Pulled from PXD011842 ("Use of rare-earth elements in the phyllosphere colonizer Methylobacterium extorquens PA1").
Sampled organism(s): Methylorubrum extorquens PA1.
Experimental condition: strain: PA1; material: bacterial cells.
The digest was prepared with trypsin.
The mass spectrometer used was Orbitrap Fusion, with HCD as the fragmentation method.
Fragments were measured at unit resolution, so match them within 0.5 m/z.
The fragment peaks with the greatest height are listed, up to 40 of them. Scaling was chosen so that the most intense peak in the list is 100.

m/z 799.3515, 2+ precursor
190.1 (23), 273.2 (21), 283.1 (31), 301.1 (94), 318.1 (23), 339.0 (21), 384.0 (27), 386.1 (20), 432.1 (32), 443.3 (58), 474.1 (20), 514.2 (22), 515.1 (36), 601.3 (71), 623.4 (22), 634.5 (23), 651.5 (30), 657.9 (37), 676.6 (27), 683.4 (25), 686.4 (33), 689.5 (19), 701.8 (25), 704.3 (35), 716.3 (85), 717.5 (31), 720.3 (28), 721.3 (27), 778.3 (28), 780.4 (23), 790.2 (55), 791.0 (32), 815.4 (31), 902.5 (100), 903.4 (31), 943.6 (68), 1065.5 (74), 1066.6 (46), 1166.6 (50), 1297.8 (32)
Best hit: DGQMTYSVDGTGPNR
P(correct): 99%
Alternative assignments: none
Modified residues: none
Formula: C64H100N20O26S
Backbone bonds with an ion: 9 of 14
Protein match: Catalase (katA, A0A1S1NVM4)
Location: 376-390
Neutral mass: 1596.688 Da
Order taken from the database: D1-Q3, G10-T11, P13-R15
Identified fragments: 386.1 y3 +PNR, 443.3 y4 +G, 601.3 y6 +GT, 716.3 y7 +D, 815.4 y8 +V, 902.5 y9 +S, 1065.5 y10 +Y, 1166.6 y11 +T, 1297.8 y12 +M, 301.1 b3 +DGQ, 432.1 b4 +M, 283.1 b3-H2O, 273.2 a3, 790.2 precursor-H2O 2+, 717.5 y7 13C, 903.4 y9 13C, 1066.6 y10 13C